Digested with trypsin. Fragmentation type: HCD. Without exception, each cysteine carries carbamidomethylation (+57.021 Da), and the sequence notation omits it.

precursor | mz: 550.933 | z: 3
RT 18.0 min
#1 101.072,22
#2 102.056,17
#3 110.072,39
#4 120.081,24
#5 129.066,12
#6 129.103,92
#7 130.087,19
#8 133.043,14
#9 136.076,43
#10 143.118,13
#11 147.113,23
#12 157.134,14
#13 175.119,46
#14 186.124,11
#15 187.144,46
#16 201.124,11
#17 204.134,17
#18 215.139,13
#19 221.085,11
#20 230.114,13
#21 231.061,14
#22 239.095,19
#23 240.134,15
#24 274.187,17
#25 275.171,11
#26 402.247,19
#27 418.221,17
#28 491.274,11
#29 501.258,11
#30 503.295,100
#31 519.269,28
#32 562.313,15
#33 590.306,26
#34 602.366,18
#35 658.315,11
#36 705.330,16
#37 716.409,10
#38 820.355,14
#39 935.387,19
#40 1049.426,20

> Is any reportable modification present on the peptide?
Yes, the peptide is modified: deamidation on N6.

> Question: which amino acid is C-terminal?
It is arginine (R).

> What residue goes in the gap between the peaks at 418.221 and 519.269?
Measured gap 101.048 versus residue mass 101.048: a match to threonine (T).

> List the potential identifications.
- RFNTAN[Deamidated]DDNVTQVR | 99%

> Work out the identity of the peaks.
175.119 -> y1 | 274.187 -> y2 | 402.247 -> y3 | 503.295 -> y4 | 602.366 -> y5 | 716.409 -> y6 | 418.221 -> b3 | 519.269 -> b4 | 590.306 -> b5 | 705.330 -> b6 | 820.355 -> b7 | 935.387 -> b8 | 1049.426 -> b9 | 501.258 -> b4-H2O | 491.274 -> a4 | 562.313 -> a5 | 201.124 -> internal VT | 230.114 -> internal TQ | 231.061 -> internal N[Deamidated]D | 101.072 -> immonium Q | 120.081 -> immonium F

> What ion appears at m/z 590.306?
The peak at m/z 590.306 is assigned to b5, which represents the first 5 residues (RFNTA), charge 1+.